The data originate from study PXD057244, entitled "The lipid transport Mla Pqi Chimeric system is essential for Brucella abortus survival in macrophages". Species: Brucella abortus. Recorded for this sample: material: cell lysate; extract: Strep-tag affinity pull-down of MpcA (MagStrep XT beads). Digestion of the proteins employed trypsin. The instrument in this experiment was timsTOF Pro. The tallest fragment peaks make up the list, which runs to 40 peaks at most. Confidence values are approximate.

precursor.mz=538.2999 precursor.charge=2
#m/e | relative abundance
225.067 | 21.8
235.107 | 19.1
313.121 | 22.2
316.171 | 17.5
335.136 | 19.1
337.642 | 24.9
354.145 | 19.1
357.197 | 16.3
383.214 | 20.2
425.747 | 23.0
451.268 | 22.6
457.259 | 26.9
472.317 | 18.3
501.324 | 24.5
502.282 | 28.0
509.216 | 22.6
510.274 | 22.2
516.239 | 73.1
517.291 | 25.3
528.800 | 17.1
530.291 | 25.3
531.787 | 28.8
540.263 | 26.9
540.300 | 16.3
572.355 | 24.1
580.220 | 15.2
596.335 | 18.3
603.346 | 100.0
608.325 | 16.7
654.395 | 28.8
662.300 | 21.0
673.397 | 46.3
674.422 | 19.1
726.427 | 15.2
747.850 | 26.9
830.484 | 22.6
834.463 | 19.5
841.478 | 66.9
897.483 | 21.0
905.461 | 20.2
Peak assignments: 501.32 -> y4; 572.36 -> y5 +A; 673.40 -> y6 +T; 841.48 -> y8 +AP; 235.11 -> b2 +SF
Rank 1: SFAPTANVLR
Estimated confidence: fairly high, 90%
Modified residues: none
Formula: C48H78N14O14
Precursor mass error: +2.8 ppm
Explained intensity: 17%
Cleavages seen: 4 of 9
Organism: Brucella abortus
Neutral mass: 1074.585 Da